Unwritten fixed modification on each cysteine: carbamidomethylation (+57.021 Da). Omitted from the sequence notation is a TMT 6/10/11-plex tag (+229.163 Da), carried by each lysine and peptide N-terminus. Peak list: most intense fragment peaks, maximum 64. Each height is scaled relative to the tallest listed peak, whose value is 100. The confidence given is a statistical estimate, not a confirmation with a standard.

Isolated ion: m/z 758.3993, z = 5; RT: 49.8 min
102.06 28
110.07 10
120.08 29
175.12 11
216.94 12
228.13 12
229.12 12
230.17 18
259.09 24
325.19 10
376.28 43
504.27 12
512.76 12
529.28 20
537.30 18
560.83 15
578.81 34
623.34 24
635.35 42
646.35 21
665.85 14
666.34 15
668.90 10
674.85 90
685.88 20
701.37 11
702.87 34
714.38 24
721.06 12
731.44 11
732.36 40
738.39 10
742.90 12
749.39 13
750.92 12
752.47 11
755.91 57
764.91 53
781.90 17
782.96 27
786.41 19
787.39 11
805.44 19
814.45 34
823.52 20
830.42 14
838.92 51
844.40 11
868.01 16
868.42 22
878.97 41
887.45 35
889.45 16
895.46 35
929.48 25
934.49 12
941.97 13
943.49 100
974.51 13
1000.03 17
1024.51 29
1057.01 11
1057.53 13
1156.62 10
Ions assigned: 943.49 = b15(2+) | 674.85 = y9(2+) | 755.91 = b12-H2O(2+) | 764.91 = b12(2+) | 838.92 = y12(2+) | 376.28 = y1 | 635.35 = b9(2+) | 878.97 = b14(2+) | 732.36 = y10(2+) | 895.46 = y13(2+) | 887.45 = y5 | 578.81 = b8(2+) | 814.45 = b13(2+) | 1024.51 = y6 | 102.06 = immonium E | 623.34 = y3 | 259.09 = int(EE) | 714.38 = b11(2+) | 529.28 = b7(2+) | 685.88 = b10(2+) | 805.44 = b13-H2O(2+) | 786.41 = y4 | 230.17 = whole tag | 781.90 = y11(2+) | 1000.03 = b16(2+) | 666.34 = y9-NH3(2+) | 665.85 = y9-H2O(2+) | 229.12 = int(VE) | 512.76 = y6(2+) | 228.13 = int(LN) | 934.49 = b15-H2O(2+) | 110.07 = immonium H | 1156.62 = b8 | 325.19 = int(PVQ)
First choice: REEEANVVLTGTVEEILNVDPVQHTYSCK
Confidence: very strong, 99%
Theoretical neutral mass: 3786.9504 Da; Intensity explained: 69%; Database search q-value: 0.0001; Residues the ladder does not order: R1-V7, P21-Q23, S27-C28

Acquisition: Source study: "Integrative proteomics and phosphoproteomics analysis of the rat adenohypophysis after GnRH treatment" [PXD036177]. Species of origin: Rattus norvegicus. Conditions of this sample: material: adenohypophysis; multiplexed conditions: negative control and GnRH (gonadorelin) treated. Digestion was done with trypsin. The instrument in this experiment was Q Exactive HF; ions were fragmented by HCD.